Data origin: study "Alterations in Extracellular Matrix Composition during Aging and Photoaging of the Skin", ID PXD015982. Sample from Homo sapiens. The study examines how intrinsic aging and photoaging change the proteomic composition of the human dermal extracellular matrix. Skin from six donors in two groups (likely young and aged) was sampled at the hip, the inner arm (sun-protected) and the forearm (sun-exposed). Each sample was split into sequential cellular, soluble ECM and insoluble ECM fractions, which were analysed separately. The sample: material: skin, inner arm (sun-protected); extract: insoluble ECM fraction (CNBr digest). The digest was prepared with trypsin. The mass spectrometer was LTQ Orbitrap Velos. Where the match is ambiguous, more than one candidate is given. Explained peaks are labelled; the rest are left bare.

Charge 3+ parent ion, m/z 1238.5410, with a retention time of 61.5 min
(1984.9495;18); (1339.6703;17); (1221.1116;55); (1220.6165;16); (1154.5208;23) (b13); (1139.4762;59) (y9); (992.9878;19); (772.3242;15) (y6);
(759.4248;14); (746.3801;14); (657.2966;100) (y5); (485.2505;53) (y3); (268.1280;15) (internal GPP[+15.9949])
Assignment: GP[+15.9949]QGHQGPAGPPGPP[+15.9949]GPP[+15.9949]GPPGVSGGGYDFGYDGDFYR - 0.10 / GP[+15.9949]QGHQGPAGPPGPP[+15.9949]GPPGPP[+15.9949]GVSGGGYDFGYDGDFYR - 0.10 / GPQGHQGPAGPP[+15.9949]GP[+15.9949]P[+15.9949]GPPGPPGVSGGGYDFGYDGDFYR - 0.10
Localization is not certain.